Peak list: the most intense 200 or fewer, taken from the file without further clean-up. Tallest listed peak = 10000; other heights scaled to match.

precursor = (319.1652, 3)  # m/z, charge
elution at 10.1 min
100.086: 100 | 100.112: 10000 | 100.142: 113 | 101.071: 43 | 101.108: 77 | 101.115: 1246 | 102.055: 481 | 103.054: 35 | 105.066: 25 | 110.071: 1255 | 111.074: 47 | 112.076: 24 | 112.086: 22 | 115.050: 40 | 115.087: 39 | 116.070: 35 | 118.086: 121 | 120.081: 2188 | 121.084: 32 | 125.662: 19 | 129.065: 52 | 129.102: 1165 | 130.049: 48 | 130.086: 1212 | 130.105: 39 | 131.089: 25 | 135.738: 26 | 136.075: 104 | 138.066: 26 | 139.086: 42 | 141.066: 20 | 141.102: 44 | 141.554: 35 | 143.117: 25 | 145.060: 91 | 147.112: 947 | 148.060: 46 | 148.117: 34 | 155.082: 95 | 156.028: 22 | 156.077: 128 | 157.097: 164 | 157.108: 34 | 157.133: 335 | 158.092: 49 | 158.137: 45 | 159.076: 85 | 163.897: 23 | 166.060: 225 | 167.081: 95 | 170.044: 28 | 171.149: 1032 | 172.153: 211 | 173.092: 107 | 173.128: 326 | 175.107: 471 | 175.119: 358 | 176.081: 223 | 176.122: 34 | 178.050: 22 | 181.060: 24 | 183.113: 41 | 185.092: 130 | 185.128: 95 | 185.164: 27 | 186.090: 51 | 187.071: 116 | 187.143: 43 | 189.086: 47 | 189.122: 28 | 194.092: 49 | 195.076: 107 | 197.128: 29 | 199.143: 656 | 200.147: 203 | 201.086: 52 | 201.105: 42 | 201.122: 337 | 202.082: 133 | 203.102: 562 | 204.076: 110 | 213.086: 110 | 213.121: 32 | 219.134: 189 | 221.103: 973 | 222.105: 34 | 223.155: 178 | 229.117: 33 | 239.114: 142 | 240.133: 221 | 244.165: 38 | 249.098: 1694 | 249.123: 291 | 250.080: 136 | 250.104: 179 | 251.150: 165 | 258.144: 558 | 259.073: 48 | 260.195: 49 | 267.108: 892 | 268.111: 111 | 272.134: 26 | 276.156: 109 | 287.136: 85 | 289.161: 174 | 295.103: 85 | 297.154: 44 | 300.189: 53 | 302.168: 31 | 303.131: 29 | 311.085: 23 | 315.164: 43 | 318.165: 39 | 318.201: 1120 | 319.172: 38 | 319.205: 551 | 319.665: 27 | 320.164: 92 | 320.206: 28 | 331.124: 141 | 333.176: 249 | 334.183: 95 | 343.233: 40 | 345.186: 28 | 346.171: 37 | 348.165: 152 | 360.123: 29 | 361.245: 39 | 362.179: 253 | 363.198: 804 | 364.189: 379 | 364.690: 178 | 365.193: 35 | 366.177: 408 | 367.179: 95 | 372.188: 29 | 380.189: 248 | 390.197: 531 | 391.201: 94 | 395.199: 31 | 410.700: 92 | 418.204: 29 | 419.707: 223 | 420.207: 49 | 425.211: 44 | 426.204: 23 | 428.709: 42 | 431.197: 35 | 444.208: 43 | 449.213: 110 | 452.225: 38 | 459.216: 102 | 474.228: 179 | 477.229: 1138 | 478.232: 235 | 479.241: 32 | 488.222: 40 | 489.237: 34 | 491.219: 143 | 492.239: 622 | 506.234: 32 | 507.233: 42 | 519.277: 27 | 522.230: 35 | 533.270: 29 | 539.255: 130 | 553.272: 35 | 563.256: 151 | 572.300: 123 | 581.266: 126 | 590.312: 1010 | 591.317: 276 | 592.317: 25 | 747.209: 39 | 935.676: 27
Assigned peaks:
- 147.112: y1
- 276.156: y2
- 333.176: y3
- 390.197: y4
- 477.229: y5
- 590.312: y6
- 364.189: y7²⁺
- 428.709: y8²⁺
- 229.117: b2
- 366.177: b3
- 240.133: b4²⁺
- 129.102: y1-H2O
- 130.086: y1-NH3
- 258.144: y2-H2O
- 315.164: y3-H2O
- 372.188: y4-H2O
- 459.216: y5-H2O
- 572.300: y6-H2O
- 419.707: y8-H2O²⁺
- 348.165: b3-H2O
- 201.122: a2
- 202.082: internal SGG
- 331.124: internal SGGE
- 362.179: internal EHL-H2O
- 380.189: internal EHL
- 395.199: internal HLSG
- 101.108: Imm-K
- 102.055: Imm-E
- 110.071: Imm-H
- 111.074: Imm-H M+1
- 130.105: y1-H2O M+1
- 131.089: y1-NH3 M+1
- 148.117: y1 M+1
- 334.183: y3 M+1
- 364.690: y7²⁺ M+1
- 365.193: y7²⁺ M+2
- 367.179: b3 M+1
- 391.201: y4 M+1
- 420.207: y8-H2O²⁺ M+1
- 478.232: y5 M+1
- 591.317: y6 M+1
- 592.317: y6 M+2
What it could be:
- VEHLSGGEK | confident
Modified residues: none; Chemical formula: C40H66N12O15; Precursor error: -3.4 ppm; Matched intensity: 29%; Bond coverage: 8 of 8; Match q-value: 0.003; Observed mass: 954.474 Da; Stretches of unproven order: none

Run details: The protease here was trypsin. The experiment used Q Exactive as its mass spectrometer.